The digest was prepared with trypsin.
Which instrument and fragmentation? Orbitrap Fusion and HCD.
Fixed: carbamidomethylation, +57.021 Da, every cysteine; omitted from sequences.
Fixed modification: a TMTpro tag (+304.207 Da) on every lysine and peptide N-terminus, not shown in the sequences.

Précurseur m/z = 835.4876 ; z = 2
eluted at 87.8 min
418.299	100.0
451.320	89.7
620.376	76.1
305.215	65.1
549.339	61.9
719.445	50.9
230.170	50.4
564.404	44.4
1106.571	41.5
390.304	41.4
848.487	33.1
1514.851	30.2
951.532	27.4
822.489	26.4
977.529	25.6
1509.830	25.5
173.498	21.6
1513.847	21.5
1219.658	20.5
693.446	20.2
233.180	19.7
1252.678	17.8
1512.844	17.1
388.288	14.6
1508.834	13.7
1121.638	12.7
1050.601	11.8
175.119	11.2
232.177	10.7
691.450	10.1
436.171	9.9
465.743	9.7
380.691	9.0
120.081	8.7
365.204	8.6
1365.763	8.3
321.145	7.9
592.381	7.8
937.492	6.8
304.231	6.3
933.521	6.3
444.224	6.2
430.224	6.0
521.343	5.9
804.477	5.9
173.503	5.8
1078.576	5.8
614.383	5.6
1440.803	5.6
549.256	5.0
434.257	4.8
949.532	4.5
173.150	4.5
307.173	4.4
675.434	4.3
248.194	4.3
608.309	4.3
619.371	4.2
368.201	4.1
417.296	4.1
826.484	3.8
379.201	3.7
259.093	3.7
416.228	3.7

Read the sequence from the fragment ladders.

The precursor's neutral mass is 1668.961 Da, given m/z 835.4876 and charge 2+.

y series | from C-terminus | start H2O + H+ (19.018):
y1 451.320: +432.302 = K(+304.21)
y2 564.404: +113.084 = L/I
y3 693.446: +129.042 = E
y4 822.489: +129.043 = E
y5 951.532: +129.043 = E
y6 1050.601: +99.069 = V
y7 1121.638: +71.037 = A
y8 1252.678: +131.040 = M
Subtracting the last y ion from MH+: 417.29 = L/I with the terminal +304.21

The b-ion series, read from the N-terminus, with a start of 1.007 (one proton):
b1 418.299: +417.292 = L/I with the terminal +304.21
b2 549.339: +131.040 = M
b3 620.376: +71.037 = A
b4 719.445: +99.069 = V
b5 848.487: +129.042 = E
b6 977.529: +129.042 = E
b7 1106.571: +129.042 = E
b8 1219.658: +113.087 = L/I
Going from the last b ion to the whole peptide (MH+ minus water): 432.30 = K(+304.21)

The peptide in the match is LMAVEEELK, at 1668.962 Da by calculation. The ladders do not distinguish L from I.

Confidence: 99%
What each peak is: 259.093 (EE internal), 305.215 (cleaved tag), 390.304 (a1+), 418.299 (b1+), 451.320 (y1+), 521.343 (a2+), 549.339 (b2+), 564.404 (y2+), 592.381 (a3+), 620.376 (b3+), 675.434 (y3-H2O+), 691.450 (a4+), 693.446 (y3+), 719.445 (b4+), 804.477 (y4-H2O+), 822.489 (y4+), 826.484 (precursor-H2O++), 848.487 (b5+), 933.521 (y5-H2O+), 949.532 (a6+), 951.532 (y5+), 977.529 (b6+), 1050.601 (y6+), 1078.576 (a7+), 1106.571 (b7+), 1121.638 (y7+), 1219.658 (b8+), 1252.678 (y8+)